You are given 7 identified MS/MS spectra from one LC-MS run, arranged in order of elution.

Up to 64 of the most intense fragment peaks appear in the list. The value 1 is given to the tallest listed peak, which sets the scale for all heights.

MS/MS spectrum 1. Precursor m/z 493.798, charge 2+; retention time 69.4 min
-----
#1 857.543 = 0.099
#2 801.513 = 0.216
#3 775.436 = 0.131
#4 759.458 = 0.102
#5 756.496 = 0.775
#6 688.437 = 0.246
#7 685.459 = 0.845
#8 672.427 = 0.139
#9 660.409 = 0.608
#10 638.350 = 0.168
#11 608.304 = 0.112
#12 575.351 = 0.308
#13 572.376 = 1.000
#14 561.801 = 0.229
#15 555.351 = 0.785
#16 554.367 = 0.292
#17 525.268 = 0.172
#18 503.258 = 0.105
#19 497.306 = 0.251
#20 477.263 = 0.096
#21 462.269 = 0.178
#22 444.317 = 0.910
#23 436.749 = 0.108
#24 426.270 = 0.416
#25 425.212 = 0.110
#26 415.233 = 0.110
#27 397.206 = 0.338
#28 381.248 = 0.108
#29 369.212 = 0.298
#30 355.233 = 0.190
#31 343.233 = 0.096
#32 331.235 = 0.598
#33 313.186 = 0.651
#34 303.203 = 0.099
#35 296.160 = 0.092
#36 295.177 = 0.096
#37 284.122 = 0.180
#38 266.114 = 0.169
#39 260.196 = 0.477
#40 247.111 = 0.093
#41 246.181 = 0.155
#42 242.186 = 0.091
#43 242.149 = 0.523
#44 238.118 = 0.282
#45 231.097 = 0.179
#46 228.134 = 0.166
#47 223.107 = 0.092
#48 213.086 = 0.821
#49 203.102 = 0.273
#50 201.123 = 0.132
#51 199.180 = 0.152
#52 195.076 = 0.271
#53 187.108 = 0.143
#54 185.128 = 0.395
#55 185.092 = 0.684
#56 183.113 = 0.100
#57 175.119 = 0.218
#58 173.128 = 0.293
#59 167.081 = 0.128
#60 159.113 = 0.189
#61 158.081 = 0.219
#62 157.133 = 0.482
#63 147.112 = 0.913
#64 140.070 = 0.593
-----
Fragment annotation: 147.112 y1 +K, 260.196 y2 +I, 331.235 y3 +A, 444.317 y4 +L, 572.376 y5 +Q, 685.459 y6 +L, 343.233 y6^2, 756.496 y7 +A, 857.543 y8 +T, 231.097 b2 +ET, 242.186 y2-H2O, 555.351 y5-NH3, 213.086 b2-H2O, 284.122 b3-H2O, 397.206 b4-H2O, 525.268 b5-H2O, 638.350 b6-H2O, 203.102 a2, 157.133 internal AL-CO, 185.128 internal AL, 242.149 internal LQ, 313.186 internal ALQ, 355.233 internal LQL, 426.270 internal ALQL
Rank 1: ETALQLAIK
Estimated probability: 0.99
Molecular formula: C44H79N11O14
Monoisotopic mass: 985.5808 Da
Bonds covered: 8 of 8
Probable second peptide in the scan: SVILISTVR (2+), giving 175.119 y1, 187.108 b2, 462.269 y4, 575.351 y5, 688.437 y6, 801.513 y7

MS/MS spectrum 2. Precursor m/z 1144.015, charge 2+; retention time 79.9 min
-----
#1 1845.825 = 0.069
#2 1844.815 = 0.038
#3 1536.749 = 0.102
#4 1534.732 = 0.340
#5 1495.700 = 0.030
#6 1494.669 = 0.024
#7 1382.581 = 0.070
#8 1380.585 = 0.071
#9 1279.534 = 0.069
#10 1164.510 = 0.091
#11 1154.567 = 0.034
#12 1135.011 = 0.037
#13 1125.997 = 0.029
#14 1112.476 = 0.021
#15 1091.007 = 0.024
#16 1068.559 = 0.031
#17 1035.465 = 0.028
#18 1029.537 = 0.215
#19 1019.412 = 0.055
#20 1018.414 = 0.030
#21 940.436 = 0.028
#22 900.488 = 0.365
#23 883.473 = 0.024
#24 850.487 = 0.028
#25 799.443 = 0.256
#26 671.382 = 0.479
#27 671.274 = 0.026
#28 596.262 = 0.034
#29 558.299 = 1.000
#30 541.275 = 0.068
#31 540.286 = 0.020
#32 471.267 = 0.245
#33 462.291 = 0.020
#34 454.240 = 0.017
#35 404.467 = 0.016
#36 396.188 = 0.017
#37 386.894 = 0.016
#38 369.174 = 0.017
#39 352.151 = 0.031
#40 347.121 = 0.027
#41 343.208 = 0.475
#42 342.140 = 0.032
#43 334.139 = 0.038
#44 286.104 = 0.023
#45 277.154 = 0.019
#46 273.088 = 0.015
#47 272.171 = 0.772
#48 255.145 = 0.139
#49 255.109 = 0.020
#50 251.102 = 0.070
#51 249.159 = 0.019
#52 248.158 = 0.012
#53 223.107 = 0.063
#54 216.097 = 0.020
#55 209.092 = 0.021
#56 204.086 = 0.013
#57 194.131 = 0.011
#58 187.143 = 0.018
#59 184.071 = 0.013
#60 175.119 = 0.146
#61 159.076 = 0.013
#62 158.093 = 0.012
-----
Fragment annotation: 175.119 y1 +R, 272.171 y2 +P, 343.208 y3 +A, 471.267 y4 +Q, 558.299 y5 +S, 671.382 y6 +L, 799.443 y7 +Q, 900.488 y8 +T, 1029.537 y9 +E, 159.076 b2 +GT, 158.093 y1-NH3, 255.145 y2-NH3, 454.240 y4-NH3, 540.286 y5-H2O, 541.275 y5-NH3, 255.109 b3-H2O, 1135.011 parent-H2O^2, 216.097 internal TN, 223.107 internal SY-CO, 249.159 internal YL-CO, 251.102 internal SY, 277.154 internal YL, 334.139 internal TSY-H2O, 352.151 internal TSY
Rank 1: GTNCVTSYLTDCETQLSQAPR
Estimated probability: 0.90
Molecular formula: C93H151N27O36S2
Monoisotopic mass: 2286.0256 Da
Bonds covered: 10 of 20
Source protein: Fatty-acid amide hydrolase 1 (Faah, P97612)

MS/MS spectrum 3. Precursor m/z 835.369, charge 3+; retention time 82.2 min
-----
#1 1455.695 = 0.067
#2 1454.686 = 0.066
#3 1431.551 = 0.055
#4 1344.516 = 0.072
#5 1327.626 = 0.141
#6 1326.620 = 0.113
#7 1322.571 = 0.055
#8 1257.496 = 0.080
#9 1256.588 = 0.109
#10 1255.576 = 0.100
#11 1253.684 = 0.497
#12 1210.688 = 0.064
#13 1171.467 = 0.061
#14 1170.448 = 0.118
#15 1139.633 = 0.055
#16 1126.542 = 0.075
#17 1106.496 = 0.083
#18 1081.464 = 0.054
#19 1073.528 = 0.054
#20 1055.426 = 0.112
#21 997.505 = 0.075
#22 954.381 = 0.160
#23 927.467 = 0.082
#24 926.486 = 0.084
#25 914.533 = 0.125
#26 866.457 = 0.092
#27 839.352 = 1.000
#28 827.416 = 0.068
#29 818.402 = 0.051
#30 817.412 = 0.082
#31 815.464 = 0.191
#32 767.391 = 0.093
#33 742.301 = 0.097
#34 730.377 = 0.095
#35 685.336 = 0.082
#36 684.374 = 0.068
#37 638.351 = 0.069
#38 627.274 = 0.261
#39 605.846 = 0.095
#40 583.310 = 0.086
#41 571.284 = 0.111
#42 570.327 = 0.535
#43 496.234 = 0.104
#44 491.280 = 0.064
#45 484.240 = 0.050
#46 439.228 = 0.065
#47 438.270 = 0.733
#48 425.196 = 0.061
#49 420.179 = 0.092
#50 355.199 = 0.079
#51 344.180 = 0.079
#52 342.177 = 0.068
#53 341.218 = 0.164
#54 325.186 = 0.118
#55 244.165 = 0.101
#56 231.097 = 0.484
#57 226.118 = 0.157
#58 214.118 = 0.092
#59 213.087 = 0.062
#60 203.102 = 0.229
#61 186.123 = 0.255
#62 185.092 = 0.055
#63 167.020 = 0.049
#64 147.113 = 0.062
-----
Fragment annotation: 425.196 y3 +FCR, 496.234 y4 +A, 627.274 y5 +M, 742.301 y6 +D, 839.352 y7 +P, 420.179 y7^2, 954.381 y8 +D, 1055.426 y9 +T, 1170.448 y10 +D, 1257.496 y11 +S, 1344.516 y12 +S, 1431.551 y13 +S, 231.097 b2 +TE, 344.180 b3 +L, 827.416 b7, 926.486 b8 +V, 213.087 b2-H2O, 203.102 a2, 355.199 internal PEK, 484.240 internal PEKE, 583.310 internal PEKEV, 730.377 internal PEKEVF
Rank 1: TELPEKEVFSSSDTDPDMAFCR
Estimated probability: 0.99
Molecular formula: C106H162N26O40S2
Monoisotopic mass: 2503.0883 Da
Bonds covered: 15 of 21
Source protein: Multifunctional procollagen lysine hydroxylase and glycosyltransferase LH3 (Plod3, Q5U367)
Probable second peptide in the scan: NVQAEEMVEFSSGLK (2+), giving 147.113 y1, 214.118 b2, 342.177 b3, 491.280 y5, 638.351 y6, 767.391 y7, 866.457 y8, 997.505 y9, 1126.542 y10, 1326.620 y12, 1454.686 y13

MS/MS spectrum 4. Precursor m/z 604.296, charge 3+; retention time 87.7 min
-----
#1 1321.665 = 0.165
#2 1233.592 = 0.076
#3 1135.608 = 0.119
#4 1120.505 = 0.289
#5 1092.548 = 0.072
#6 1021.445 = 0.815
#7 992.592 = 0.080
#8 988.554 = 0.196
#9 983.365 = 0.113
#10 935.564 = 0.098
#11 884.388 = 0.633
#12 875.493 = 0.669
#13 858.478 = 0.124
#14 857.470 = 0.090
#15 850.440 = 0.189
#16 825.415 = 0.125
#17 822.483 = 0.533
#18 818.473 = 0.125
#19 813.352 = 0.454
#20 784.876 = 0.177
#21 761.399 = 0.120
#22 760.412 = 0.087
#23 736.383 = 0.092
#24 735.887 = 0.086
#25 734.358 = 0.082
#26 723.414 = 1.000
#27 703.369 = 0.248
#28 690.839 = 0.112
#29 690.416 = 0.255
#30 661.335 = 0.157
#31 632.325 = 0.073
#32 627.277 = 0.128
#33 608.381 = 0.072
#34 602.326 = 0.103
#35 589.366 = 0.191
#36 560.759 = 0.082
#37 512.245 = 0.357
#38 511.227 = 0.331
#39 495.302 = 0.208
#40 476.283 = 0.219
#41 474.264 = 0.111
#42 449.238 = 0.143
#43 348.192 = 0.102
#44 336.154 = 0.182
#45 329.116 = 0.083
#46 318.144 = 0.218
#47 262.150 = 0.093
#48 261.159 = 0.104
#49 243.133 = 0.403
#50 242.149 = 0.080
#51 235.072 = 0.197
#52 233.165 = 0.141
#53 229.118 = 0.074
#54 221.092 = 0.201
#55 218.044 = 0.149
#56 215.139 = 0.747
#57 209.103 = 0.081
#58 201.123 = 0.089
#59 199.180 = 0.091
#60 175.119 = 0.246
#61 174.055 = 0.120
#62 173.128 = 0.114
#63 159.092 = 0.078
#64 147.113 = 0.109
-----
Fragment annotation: 175.119 y1 +R, 512.245 y4 +SSY, 627.277 y5 +D, 813.352 y6 +W, 884.388 y7 +A, 1021.445 y8 +H, 511.227 y8^2, 1120.505 y9 +V, 560.759 y9^2, 1233.592 y10 +L, 690.839 y11^2 +F, 734.358 y12^2 +S, 784.876 y13^2 +T, 243.133 b2 +LE, 215.139 a2, 318.144 internal TSF-H2O, 336.154 internal TSF, 348.192 internal SFL, 449.238 internal TSFL, 159.092 immonium W
Rank 1: LETSFLVHAWDSSYR
Estimated probability: 0.99
Molecular formula: C83H119N21O25
Monoisotopic mass: 1809.8686 Da
Bonds covered: 11 of 14
Source protein: Cadherin-1 (Cdh1, Q9R0T4)
Probable second peptide in the scan: RLPGAIDVIGQTITISR (3+), giving 262.150 y2, 476.283 y4, 495.302 b5, 589.366 y5, 690.416 y6, 723.414 b7, 818.473 y7, 822.483 b8, 875.493 y8, 935.564 b9, 992.592 b10

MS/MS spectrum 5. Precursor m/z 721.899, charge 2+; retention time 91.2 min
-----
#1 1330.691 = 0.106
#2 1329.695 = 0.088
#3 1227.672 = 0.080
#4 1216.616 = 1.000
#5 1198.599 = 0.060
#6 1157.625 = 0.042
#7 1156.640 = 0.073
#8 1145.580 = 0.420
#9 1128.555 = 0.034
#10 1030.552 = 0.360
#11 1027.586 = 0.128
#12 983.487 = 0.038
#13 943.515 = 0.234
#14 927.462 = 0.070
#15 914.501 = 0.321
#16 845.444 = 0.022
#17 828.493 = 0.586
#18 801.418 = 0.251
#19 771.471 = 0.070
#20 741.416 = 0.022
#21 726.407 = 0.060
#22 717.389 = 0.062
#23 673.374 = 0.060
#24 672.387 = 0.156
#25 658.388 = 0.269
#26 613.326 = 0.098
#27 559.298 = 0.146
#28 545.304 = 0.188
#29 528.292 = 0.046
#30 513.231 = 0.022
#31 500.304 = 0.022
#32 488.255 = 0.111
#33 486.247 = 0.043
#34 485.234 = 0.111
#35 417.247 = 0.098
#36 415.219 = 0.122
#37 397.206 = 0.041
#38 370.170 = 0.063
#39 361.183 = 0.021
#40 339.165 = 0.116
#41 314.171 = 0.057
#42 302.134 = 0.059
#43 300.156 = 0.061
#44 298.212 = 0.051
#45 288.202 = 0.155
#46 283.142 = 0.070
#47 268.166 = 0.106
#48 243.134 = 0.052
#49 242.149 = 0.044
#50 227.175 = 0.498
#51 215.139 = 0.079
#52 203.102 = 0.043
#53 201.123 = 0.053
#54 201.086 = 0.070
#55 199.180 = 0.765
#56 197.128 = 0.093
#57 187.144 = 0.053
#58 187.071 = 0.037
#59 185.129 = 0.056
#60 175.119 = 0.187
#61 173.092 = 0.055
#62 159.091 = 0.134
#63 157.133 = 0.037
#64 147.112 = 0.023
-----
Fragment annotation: 175.119 y1 +R, 288.202 y2 +L, 417.247 y3 +E, 545.304 y4 +Q, 658.388 y5 +L, 771.471 y6 +L, 828.493 y7 +G, 943.515 y8 +D, 1030.552 y9 +S, 1145.580 y10 +D, 1216.616 y11 +A, 1329.695 y12 +L, 227.175 b2 +IL, 298.212 b3 +A, 1128.555 y10-NH3, 1198.599 y11-H2O, 199.180 a2, 157.133 internal LA-CO, 185.129 internal LA, 187.071 internal AD, 215.139 internal EL-CO, 242.149 internal LQ, 243.134 internal EL, 300.156 internal LAD, 1330.691 y12 M+1
Rank 1: ILADSDGLLQELR
Estimated probability: 0.99
Molecular formula: C62H107N17O22
Monoisotopic mass: 1441.7777 Da
Bonds covered: 12 of 12

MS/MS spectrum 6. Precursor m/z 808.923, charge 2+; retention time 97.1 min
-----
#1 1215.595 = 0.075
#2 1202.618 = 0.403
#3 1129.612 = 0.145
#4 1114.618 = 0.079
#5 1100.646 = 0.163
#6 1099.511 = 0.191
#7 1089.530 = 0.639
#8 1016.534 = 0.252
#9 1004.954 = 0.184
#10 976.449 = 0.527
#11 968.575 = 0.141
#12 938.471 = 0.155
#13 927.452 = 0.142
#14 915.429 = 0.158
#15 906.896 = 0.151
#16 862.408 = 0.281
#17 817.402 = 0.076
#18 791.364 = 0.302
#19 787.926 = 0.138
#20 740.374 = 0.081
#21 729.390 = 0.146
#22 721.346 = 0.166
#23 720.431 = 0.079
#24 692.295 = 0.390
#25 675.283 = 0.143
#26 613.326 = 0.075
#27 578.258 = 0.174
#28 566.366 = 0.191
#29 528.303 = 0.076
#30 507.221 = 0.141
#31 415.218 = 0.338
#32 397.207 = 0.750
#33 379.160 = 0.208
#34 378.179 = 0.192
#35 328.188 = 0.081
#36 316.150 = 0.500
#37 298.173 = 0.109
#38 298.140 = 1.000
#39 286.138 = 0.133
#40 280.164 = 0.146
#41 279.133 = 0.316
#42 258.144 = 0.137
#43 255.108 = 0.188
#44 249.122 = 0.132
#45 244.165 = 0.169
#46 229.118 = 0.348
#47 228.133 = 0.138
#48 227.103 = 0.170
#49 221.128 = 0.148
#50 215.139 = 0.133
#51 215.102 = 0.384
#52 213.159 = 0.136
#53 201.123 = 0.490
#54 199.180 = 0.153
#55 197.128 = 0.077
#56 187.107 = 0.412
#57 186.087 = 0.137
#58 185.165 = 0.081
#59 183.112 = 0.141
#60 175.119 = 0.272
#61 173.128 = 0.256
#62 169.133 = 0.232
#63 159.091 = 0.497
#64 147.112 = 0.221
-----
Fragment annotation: 147.112 y1 +K, 378.179 y3 +CQ, 507.221 y4 +E, 578.258 y5 +A, 692.295 y6 +N, 791.364 y7 +V, 862.408 y8 +A, 976.449 y9 +N, 1089.530 y10 +L, 1202.618 y11 +I, 215.102 b2 +DV, 316.150 b3 +T, 415.218 b4 +V, 528.303 b5 +I, 258.144 y2-NH3, 298.140 b3-H2O, 397.207 b4-H2O, 187.107 a2, 173.128 internal VT-CO, 183.112 internal VT-H2O, 185.165 internal VI-CO, 186.087 internal NA, 201.123 internal VT, 213.159 internal VI, 228.133 internal LN
Rank 1: DVTVILNAVNAECQK
Estimated probability: 0.99
Molecular formula: C68H117N19O24S
Monoisotopic mass: 1615.8240 Da
Bonds covered: 12 of 14
Source protein: ATP-dependent RNA helicase (Ddx31, A6JTQ2)

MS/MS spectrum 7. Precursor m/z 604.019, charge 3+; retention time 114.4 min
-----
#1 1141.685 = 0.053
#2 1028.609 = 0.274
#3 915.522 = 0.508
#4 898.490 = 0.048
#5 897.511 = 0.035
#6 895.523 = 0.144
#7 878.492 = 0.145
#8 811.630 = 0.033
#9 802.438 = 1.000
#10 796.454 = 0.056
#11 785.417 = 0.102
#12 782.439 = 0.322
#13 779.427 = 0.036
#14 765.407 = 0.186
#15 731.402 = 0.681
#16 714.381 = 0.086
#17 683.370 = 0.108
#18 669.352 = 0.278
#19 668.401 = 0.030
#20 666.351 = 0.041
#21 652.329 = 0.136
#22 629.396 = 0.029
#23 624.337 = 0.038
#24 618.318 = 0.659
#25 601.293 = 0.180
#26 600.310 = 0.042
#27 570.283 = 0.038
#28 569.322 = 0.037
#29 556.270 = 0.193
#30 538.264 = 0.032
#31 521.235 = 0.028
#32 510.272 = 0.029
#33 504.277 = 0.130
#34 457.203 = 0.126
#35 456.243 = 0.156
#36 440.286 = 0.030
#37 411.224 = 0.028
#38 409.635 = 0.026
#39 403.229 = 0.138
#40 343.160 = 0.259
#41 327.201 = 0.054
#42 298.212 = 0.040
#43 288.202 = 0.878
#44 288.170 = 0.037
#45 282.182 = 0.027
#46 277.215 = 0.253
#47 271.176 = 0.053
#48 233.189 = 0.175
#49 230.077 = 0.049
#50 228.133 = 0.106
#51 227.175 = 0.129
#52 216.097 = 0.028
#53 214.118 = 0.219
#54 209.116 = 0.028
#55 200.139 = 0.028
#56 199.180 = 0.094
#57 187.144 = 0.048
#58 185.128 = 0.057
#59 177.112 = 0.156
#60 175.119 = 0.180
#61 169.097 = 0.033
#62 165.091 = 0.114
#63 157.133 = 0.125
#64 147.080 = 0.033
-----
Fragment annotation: 175.119 y1 +R, 288.202 y2 +L, 403.229 y3 +D, 504.277 y4 +T, 618.318 y5 +N, 731.402 y6 +L, 802.438 y7 +A, 915.522 y8 +I, 1028.609 y9 +L, 1141.685 y10 +I, 214.118 b2 +VN, 327.201 b3 +I, 556.270 b5 +ND, 669.352 b6 +I, 782.439 b7 +I, 895.523 b8 +L, 271.176 y2-NH3, 600.310 y5-H2O, 601.293 y5-NH3, 714.381 y6-NH3, 785.417 y7-NH3, 897.511 y8-H2O, 898.490 y8-NH3, 538.264 b5-H2O, 652.329 b6-NH3, 765.407 b7-NH3, 878.492 b8-NH3, 157.133 internal IA-CO, 185.128 internal IA, 199.180 internal II-CO, 200.139 internal NI-CO, 216.097 internal NT, 227.175 internal II, 228.133 internal NI, 230.077 internal ND, 298.212 internal LIA, 343.160 internal IND, 456.243 internal INDI, 457.203 internal NIND
Rank 1: VNINDIILIALNTDLR
Estimated probability: 0.99
Molecular formula: C80H140N22O25
Monoisotopic mass: 1809.0360 Da
Bonds covered: 13 of 15
Source protein: Tudor domain-containing protein 3 (Tdrd3, A0A8I6A6B7)

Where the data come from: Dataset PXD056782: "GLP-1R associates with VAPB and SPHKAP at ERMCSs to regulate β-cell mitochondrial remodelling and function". Species: Rattus norvegicus. Recorded for this sample: material: beta cell line (insulinoma cells); extract: anti-FLAG co-immunoprecipitate, on-bead tryptic digest. The protease here was trypsin. How were the spectra acquired? On Q Exactive, using HCD.